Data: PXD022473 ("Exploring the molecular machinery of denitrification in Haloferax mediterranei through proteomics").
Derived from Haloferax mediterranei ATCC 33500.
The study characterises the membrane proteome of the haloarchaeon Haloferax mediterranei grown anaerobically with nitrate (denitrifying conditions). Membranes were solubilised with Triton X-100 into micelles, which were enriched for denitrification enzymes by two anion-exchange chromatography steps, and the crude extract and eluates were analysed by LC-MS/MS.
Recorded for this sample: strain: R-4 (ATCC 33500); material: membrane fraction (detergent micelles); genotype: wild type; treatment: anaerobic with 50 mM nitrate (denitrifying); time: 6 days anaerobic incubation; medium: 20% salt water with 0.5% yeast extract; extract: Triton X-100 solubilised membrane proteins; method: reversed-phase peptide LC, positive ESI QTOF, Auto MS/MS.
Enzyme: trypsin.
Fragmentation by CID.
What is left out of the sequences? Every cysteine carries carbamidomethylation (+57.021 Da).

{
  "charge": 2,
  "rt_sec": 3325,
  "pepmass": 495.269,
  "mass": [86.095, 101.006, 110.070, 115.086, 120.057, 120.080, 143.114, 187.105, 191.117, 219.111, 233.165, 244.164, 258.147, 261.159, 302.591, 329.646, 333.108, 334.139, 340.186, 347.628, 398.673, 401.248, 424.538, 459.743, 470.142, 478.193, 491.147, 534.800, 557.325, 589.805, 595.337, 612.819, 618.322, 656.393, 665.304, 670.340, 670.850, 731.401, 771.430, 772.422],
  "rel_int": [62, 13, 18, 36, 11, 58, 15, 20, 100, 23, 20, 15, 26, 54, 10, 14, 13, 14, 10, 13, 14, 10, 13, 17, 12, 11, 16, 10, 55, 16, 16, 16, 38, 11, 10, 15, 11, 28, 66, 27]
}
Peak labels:
557.325	y5
656.393	y6 +V
771.430	y7 +D
459.743	y8^2+ +F
219.111	b2 +AF
334.139	b3 +D
191.117	a2
86.095	Imm-L/I
120.080	Imm-F
Peptide call: AFDVPAIQ(deam)K (confidence 90%)
Molecular formula: C46H72N10O14
Calculated mass: 988.5229 Da
Intensity explained: 42%
Bond coverage: 4 of 8
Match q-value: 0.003
Protein: Nitrous-oxide reductase (nosZ, I3R9L6)
Protein positions: 314-322